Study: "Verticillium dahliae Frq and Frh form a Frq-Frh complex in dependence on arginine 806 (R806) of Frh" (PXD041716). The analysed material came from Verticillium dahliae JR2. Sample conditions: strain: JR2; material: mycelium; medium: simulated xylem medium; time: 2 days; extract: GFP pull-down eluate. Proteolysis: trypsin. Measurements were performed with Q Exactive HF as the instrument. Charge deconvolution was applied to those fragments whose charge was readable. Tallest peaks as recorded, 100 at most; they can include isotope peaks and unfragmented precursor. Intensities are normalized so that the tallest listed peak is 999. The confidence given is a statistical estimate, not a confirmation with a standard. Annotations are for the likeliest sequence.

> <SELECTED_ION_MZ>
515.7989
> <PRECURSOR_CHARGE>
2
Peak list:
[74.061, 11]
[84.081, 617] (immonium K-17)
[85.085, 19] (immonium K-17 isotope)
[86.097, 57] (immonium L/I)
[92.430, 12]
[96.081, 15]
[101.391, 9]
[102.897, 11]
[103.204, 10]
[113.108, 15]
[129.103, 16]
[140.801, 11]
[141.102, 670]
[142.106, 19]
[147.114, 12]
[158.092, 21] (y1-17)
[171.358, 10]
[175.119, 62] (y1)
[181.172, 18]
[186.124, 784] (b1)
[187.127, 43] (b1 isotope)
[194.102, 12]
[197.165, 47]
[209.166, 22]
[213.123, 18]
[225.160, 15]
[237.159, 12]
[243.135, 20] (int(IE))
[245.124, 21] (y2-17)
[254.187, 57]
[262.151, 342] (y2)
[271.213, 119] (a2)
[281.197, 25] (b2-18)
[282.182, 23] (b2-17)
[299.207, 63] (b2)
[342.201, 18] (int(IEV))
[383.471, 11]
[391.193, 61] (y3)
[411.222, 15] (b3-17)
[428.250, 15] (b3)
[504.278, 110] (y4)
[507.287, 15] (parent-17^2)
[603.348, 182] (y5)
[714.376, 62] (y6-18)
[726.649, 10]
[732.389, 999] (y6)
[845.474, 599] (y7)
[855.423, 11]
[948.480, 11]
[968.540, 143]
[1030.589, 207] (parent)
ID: [Carbamidomethyl]-KIEVLESR
Assignment confidence: more likely than not, 75%
Runners-up: K[Carbamidomethyl]IEVLESR - less likely, 15%
Precursor neutral mass: 1029.583 Da